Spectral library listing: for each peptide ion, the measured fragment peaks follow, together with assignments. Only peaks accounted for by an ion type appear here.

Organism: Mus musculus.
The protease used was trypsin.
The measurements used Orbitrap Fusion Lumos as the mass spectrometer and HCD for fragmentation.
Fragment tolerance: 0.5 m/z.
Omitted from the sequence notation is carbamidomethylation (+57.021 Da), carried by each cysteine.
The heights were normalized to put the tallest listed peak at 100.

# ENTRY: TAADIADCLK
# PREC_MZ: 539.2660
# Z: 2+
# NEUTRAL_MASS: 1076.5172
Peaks
145.13 48 "a2"; 147.13 5 "y1"; 173.11 60 "b2";
244.12 12 "b3"; 341.16 4 "b4-H2O"; 359.09 16 "b4";
360.04 5 "b4 13C"; 420.18 3 "y3"; 453.20 4 "y8²⁺";
454.16 5 "b5-H2O"; 472.22 6 "b5"; 488.80 3 "y9²⁺";
530.16 10 "parent-H2O²⁺"; 535.22 10 "y4"; 588.26 3 "y5-H2O";
606.24 50 "y5"; 607.17 10 "y5 13C"; 719.35 24 "y6";
720.32 8 "y6 13C"; 834.40 42 "y7"; 835.35 16 "y7 13C";
905.40 100 "y8"; 906.38 41 "y8 13C"; 976.39 10 "y9";
977.41 4 "y9 13C"
$$$$
Conf.: secure, 99%

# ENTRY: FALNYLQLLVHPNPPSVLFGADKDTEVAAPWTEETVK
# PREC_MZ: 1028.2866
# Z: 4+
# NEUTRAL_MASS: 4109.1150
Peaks
147.12 7 "y1"; 191.19 12 "a2"; 219.11 25 "b2";
228.20 6 "y2-H2O"; 332.19 7 "b3"; 446.24 6 "b4";
495.24 7 "y8²⁺"; 581.23 6 "a5"; 592.19 6 "b5-NH3";
609.24 9 "b5"; 933.74 6 "y26³⁺"; 963.53 5 "b8";
973.99 7 "y18²⁺"; 989.50 28 "y8"; 990.43 12 "y8 13C";
1024.04 7 "parent-H2O⁴⁺"; 1060.46 15 "y9"; 1061.40 5 "y9 13C";
1087.72 21 "y30³⁺"; 1130.46 37 "y31³⁺"; 1168.13 64 "y32³⁺";
1175.50 10 "b10"; 1222.53 46 "y33³⁺"; 1230.58 6 "y11";
1260.77 100 "y34³⁺"; 1294.09 9 "y24²⁺"; 1298.05 20 "y35³⁺";
1321.96 9 "y36³⁺ or b36³⁺"; 1400.11 19 "y26²⁺"
$$$$
Conf.: secure, 99%

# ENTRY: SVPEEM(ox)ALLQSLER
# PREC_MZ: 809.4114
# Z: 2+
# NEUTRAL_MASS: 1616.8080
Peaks
159.13 9 "a2"; 175.03 5 "y1"; 187.06 6 "b2";
304.11 5 "y2"; 632.32 13 "y5"; 716.75 100 "y12²⁺";
742.41 7 "b7-H2O"; 745.35 20 "y6"; 800.68 9 "parent-H2O²⁺";
858.38 8 "y7"; 911.40 6 "y8-H2O"; 929.38 5 "y8";
1205.58 7 "y10"; 1206.57 5 "y10 13C"; 1334.59 5 "y11";
1431.62 6 "y12"; 1432.70 6 "y12 13C"
$$$$
Conf.: secure, 99%

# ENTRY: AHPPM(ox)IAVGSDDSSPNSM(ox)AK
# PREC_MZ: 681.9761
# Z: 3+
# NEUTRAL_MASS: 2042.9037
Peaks
209.09 24 "b2"; 332.16 44 "b6²⁺ or y6²⁺"; 367.71 23 "b7²⁺";
375.15 10 "a4"; 417.22 12 "b8²⁺"; 452.19 13 "y4";
550.24 14 "b5"; 646.23 11 "y6-NH3 or b6-NH3"; 663.25 100 "y6 or b6";
734.33 58 "b7"; 735.26 21 "b7 13C"; 750.28 32 "y7";
821.29 10 "y16²⁺"; 833.37 66 "b8"; 834.20 13 "b8 13C";
837.27 27 "y8"; 838.31 15 "y8 13C"; 952.36 25 "y9";
977.40 15 "b10"; 1067.38 23 "y10"; 1211.36 30 "y12";
1212.40 17 "y12 13C"
$$$$
Conf.: secure, 99%

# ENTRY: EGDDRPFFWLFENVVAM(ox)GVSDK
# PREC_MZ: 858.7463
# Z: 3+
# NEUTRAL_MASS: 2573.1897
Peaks
147.09 35 "y1"; 159.12 40 "immonium W"; 187.12 28 "b2";
349.17 32 "y3"; 505.23 39 "y5"; 573.25 23 "b5";
575.63 29 "b9²⁺"; 632.26 34 "b10²⁺"; 652.29 27 "y6";
713.24 29 "y13²⁺"; 723.33 75 "y7"; 724.29 28 "y7 13C";
770.34 23 "b12²⁺"; 822.40 100 "y8"; 823.38 56 "y8 13C";
876.84 29 "b14²⁺"; 921.41 28 "y9"; 964.37 47 "b8";
965.37 28 "b8 13C"; 1035.45 32 "y10"; 1150.45 46 "b9";
1151.43 41 "b9 13C"; 1164.41 24 "y11"; 1263.53 69 "b10";
1264.47 39 "b10 13C"; 1311.59 26 "y12"
$$$$
Conf.: probable, 90%